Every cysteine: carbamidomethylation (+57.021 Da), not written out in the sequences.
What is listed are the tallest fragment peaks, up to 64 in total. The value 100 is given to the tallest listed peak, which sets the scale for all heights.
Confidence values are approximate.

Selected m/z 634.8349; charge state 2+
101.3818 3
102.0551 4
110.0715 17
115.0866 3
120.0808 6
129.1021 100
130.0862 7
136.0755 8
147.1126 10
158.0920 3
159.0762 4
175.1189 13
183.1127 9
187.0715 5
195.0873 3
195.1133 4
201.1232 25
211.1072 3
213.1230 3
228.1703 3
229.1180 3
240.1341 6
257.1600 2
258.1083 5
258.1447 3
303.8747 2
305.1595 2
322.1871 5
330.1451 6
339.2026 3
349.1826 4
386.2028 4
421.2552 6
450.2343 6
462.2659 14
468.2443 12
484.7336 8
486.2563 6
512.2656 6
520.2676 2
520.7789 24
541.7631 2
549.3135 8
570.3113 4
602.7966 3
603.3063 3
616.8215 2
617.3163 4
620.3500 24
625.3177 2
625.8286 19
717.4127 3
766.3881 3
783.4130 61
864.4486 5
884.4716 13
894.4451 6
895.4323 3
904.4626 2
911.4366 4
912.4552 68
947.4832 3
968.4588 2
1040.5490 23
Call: EVKEYAQVFR - 99%
Mods: none | Molecular formula: C58H89N15O17 | Theoretical neutral mass: 1267.6561 Da | Error: -0.7 ppm | Bond coverage: 9 of 9
Peak annotations:
* 912.4552 = y7
* 783.4130 = y6
* 201.1232 = a2
* 520.7789 = y8^2+
* 620.3500 = y5
* 1040.5490 = y8
* 625.8286 = prec-18^2+
* 175.1189 = y1
* 468.2443 = b4-18
* 549.3135 = y4
* 136.0755 = imm Y
* 512.2656 = y8-17^2+
* 240.1341 = int. KE-18
* 120.0808 = imm F
* 421.2552 = y3
* 894.4451 = y7-18
* 486.2563 = b4
* 322.1871 = y2
* 570.3113 = y9^2+
* 102.0551 = a1
* 229.1180 = b2
* 228.1703 = int. VK
* 947.4832 = b8
* 339.2026 = b3-18
* 258.1447 = int. KE
* 766.3881 = y6-17
* 895.4323 = y7-17
* 158.0920 = y1-17
* 211.1072 = b2-18
* 305.1595 = y2-17

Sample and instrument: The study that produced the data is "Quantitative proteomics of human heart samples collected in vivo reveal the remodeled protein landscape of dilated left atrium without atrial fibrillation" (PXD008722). Taxonomy: Homo sapiens. Conditions of this sample: material: right atrium biopsy; clinical group: mitral valve regurgitation; fraction: 10. enzyme=trypsin. Fragmentation: HCD; instrument: Q Exactive.